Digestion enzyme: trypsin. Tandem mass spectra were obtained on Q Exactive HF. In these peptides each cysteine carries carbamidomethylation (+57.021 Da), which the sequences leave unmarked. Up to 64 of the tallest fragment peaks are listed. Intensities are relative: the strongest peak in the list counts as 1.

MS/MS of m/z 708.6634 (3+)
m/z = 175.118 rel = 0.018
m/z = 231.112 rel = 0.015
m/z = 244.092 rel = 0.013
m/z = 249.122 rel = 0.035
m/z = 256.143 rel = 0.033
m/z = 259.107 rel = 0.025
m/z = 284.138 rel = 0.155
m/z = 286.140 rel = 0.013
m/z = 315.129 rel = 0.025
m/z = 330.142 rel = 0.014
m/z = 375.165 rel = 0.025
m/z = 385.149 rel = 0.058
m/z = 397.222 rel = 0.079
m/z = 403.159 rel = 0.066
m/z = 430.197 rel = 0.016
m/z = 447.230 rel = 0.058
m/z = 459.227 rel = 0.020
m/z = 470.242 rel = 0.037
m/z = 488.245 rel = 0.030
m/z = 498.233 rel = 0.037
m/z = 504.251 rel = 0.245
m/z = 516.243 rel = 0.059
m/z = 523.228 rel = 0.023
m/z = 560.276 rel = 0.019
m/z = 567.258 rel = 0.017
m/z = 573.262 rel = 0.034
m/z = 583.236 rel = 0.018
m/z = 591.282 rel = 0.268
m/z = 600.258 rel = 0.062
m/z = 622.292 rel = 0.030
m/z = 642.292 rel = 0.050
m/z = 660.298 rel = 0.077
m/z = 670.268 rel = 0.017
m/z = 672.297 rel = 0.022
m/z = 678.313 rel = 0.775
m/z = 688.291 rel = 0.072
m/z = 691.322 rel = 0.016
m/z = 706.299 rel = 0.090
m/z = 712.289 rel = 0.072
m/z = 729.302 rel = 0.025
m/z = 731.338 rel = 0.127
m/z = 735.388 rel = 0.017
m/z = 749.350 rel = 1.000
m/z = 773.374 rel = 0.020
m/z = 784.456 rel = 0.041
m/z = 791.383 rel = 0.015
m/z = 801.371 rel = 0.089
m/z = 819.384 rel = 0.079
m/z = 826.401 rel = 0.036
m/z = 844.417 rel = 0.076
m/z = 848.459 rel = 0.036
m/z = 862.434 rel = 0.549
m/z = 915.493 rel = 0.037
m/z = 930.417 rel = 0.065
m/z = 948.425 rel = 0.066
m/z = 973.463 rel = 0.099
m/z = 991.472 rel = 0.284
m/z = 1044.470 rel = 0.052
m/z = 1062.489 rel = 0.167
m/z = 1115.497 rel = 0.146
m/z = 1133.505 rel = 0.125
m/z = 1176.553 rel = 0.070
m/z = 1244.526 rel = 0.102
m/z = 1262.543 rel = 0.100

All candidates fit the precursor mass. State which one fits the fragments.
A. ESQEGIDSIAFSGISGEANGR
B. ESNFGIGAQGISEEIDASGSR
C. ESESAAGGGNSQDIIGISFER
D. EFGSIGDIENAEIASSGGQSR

D, namely EFGSIGDIENAEIASSGGQSR.

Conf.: 99%
Assigned peaks: 175.118 -> y1; 447.230 -> y4; 504.251 -> y5; 678.313 -> y7; 749.350 -> y8; 862.434 -> y9; 991.472 -> y10; 1176.553 -> y12; 706.299 -> b7; 819.384 -> b8; 948.425 -> b9; 1133.505 -> b11; 1262.543 -> b12; 660.298 -> y7-H2O; 731.338 -> y8-H2O; 844.417 -> y9-H2O; 973.463 -> y10-H2O; 259.107 -> b2-H2O; 403.159 -> b4-H2O; 516.243 -> b5-H2O; 573.262 -> b6-H2O; 688.291 -> b7-H2O; 801.371 -> b8-H2O; 930.417 -> b9-H2O; 1115.497 -> b11-H2O; 1244.526 -> b12-H2O; 249.122 -> a2; 1062.489 -> p^2; 244.092 -> int. EN; 286.140 -> int. IGD; 315.129 -> int. ENA; 330.142 -> int. SGGQ